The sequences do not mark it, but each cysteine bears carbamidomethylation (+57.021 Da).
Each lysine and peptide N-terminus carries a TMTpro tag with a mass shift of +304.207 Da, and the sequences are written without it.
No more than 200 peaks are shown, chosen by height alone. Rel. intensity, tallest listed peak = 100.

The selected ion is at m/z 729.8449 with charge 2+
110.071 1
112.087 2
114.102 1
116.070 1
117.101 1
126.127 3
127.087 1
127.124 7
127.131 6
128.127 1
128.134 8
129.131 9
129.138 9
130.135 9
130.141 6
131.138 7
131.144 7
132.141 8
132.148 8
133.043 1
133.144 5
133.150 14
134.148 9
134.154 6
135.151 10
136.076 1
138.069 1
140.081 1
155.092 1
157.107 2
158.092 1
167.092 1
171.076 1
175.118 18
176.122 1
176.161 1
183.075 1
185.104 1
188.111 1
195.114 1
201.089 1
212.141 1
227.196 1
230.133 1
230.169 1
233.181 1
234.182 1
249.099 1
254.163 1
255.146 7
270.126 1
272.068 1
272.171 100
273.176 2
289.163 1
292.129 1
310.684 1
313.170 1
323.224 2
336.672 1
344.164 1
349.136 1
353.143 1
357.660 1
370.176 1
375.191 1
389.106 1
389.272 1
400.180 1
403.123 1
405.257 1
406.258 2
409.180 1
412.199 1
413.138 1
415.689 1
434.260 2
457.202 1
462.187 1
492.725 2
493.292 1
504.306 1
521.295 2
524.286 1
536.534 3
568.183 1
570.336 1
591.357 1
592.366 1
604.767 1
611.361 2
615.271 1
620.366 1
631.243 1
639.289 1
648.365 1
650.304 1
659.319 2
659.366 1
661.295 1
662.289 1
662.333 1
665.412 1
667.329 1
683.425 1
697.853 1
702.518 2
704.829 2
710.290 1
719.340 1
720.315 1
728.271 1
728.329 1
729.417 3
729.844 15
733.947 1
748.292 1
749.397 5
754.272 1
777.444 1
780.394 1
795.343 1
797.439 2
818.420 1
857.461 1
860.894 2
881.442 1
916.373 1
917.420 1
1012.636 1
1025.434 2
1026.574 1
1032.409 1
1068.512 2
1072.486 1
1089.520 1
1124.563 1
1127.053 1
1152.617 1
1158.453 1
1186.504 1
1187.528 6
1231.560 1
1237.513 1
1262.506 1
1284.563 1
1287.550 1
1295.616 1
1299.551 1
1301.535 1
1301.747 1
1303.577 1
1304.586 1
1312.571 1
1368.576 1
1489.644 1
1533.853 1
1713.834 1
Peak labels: 175.118 -> y1+ +R | 272.171 -> y2+ +P | 710.290 -> y5+ +CYD | 1025.434 -> y8+ +SVE | 434.260 -> b1+ +E | 521.295 -> b2+ +S | 620.366 -> b3+ +V | 749.397 -> b4+ +E | 1072.486 -> b6+ +CY | 1187.528 -> b7+ +D | 1284.563 -> b8+ +P | 157.107 -> y1-H2O+ | 158.092 -> y1-NH3+ | 255.146 -> y2-NH3+ | 370.176 -> y3-NH3+ | 406.258 -> a1+ | 493.292 -> a2+ | 592.366 -> a3+ | 729.844 -> prec++ | 112.087 -> immonium R-NH3 | 133.043 -> immonium C(cam) | 136.076 -> immonium Y | 126.127 -> reporter | 127.124 -> reporter | 127.131 -> reporter | 128.127 -> reporter | 128.134 -> reporter | 129.131 -> reporter | 129.138 -> reporter | 130.135 -> reporter | 130.141 -> reporter | 131.138 -> reporter | 131.144 -> reporter | 132.141 -> reporter | 132.148 -> reporter | 133.144 -> reporter | 133.150 -> reporter | 134.148 -> reporter | 134.154 -> reporter | 135.151 -> reporter | 176.122 -> y1+ 13C | 273.176 -> y2+ 13C
Putative peptide: ESVECYDPR - probable
PTMs: only the fixed ones
Elemental formula: C55[13C]7H96N14[15N]2O22S
Precursor mass error: -2.0 ppm
Explained intensity: 75%
Bonds covered: 7 of 8
Organism: Homo sapiens
Order not shown by the fragments: C5-Y6

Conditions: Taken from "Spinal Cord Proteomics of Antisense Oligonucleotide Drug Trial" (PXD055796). In terms of species, the sample is from Homo sapiens. The sample: run type: fraction series; material: spinal cord tissue; extract: high-pH reversed-phase peptide fraction; fraction: 25. Protein cleavage by trypsin. Mass spectrometer Orbitrap Astral, fragmentation HCD.